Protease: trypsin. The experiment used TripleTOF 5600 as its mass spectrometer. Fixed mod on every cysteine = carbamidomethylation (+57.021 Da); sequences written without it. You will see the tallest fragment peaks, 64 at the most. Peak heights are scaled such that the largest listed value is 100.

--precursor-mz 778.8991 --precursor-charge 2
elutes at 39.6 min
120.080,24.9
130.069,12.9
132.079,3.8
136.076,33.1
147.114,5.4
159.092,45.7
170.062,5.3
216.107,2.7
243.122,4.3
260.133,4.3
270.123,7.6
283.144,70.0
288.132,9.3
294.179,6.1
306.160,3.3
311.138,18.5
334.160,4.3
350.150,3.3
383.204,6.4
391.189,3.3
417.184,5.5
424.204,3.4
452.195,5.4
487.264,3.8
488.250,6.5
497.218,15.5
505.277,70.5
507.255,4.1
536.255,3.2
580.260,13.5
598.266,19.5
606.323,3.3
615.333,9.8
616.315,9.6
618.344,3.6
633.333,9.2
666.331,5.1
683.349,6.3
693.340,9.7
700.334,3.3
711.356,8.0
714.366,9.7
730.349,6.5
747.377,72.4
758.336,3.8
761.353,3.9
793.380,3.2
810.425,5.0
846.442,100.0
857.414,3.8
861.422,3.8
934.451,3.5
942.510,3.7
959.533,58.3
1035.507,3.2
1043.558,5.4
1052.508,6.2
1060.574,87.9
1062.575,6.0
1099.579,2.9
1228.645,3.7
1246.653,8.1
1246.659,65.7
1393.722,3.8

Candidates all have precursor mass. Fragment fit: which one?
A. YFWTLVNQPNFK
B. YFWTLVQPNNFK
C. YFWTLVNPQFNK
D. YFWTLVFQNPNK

The answer is YFWTLVNQPNFK, option A. Match counts for b and y ions: 16 for A, 13 for B, 13 for C and 12 for D.

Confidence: 0.99
Matched peaks: y1 = 147.114, y2 = 294.179, y4 = 505.277, y5 = 633.333, y6 = 747.377, y7 = 846.442, y8 = 959.533, y9 = 1060.574, y10 = 1246.659, y11 = 1393.722, b2 = 311.138, b3 = 497.218, b4 = 598.266, b5 = 711.356, b6 = 810.425, b8 = 1052.508, y4-H2O = 487.264, y4-NH3 = 488.250, y5-NH3 = 616.315, y6-NH3 = 730.349, y8-NH3 = 942.510, y9-NH3 = 1043.558, y10-H2O = 1228.645, b4-H2O = 580.260, b5-H2O = 693.340, b8-NH3 = 1035.507, a2 = 283.144, int. WT-H2O = 270.123, int. WT = 288.132, imm. F = 120.080, imm. Y = 136.076, imm. W = 159.092